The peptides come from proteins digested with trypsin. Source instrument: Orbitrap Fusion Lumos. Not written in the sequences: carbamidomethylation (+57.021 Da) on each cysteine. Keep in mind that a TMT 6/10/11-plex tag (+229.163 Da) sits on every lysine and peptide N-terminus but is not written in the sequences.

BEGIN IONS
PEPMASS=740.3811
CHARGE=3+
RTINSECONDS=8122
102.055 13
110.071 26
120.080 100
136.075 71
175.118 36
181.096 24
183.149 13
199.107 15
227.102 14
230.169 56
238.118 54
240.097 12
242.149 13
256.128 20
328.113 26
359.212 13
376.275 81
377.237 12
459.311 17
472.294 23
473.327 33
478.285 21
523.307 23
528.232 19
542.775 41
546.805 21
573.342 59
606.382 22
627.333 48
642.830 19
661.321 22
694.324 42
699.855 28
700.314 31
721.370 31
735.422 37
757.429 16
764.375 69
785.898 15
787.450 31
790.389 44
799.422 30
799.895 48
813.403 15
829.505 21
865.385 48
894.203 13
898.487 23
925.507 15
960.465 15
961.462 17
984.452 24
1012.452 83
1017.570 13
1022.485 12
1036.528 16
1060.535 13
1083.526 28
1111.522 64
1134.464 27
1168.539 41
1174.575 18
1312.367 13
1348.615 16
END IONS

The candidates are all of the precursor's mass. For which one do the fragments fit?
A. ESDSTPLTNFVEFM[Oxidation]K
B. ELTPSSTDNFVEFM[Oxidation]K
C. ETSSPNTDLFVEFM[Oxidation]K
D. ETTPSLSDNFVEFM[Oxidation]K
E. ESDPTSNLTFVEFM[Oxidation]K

(B)

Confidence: high
What each peak is: {"immonium E": 102.055, "immonium F": 120.080, "cleaved tag": 230.169, "b1": 359.212, "y1": 376.275, "y2-CH4SO": 459.311, "b2": 472.294, "y2": 523.307, "b3": 573.342, "y3-CH4SO": 606.382, "y4-CH4SO": 735.422, "b5": 757.429, "y4": 799.422, "y5": 898.487, "b8": 1060.535, "b9": 1174.575}